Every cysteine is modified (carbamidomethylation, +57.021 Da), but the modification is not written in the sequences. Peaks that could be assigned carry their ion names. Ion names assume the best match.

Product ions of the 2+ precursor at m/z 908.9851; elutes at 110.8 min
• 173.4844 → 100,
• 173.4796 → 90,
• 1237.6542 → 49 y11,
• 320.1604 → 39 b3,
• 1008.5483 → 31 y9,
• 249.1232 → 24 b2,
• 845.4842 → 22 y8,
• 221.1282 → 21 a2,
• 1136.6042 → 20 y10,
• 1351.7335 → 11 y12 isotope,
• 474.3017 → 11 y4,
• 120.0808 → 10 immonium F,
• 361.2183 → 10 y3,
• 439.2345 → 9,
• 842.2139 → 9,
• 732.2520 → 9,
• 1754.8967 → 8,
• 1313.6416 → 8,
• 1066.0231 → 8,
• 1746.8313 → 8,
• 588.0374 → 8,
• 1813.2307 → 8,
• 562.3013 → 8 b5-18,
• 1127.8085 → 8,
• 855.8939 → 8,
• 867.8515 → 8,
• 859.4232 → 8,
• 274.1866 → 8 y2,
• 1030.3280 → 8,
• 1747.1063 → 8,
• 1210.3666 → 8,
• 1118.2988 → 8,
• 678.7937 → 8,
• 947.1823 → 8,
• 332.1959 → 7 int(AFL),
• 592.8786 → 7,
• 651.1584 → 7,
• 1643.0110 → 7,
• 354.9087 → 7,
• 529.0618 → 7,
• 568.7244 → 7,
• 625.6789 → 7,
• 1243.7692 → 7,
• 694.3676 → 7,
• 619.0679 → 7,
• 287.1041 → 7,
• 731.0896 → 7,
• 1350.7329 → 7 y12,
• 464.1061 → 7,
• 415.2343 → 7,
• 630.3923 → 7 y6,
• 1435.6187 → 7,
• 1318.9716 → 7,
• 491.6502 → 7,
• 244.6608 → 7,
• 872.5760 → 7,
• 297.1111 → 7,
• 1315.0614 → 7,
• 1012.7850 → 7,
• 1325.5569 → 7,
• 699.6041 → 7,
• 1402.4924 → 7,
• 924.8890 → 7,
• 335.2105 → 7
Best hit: TFAFLTQYNTGVLSVR
Match probability: 99%
PTMs: none; Calculated monoisotopic mass: 1815.9519 Da; Precursor error: +2.0 ppm; Intensity explained: 34%; Measured neutral mass: 1815.956 Da; Order not fixed by the main ion series: T1-F2, N9-T10, G11-V12, V15-R16

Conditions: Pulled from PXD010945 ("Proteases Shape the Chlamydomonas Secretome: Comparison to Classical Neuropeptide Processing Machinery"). The sample is from Chlamydomonas reinhardtii. Sample details: material: soluble secretome of mating gametes; extract: SDS-PAGE gel slice, tryptic digest. enzyme=trypsin. The fragmentation method was HCD, and the measurements were made on Orbitrap Fusion.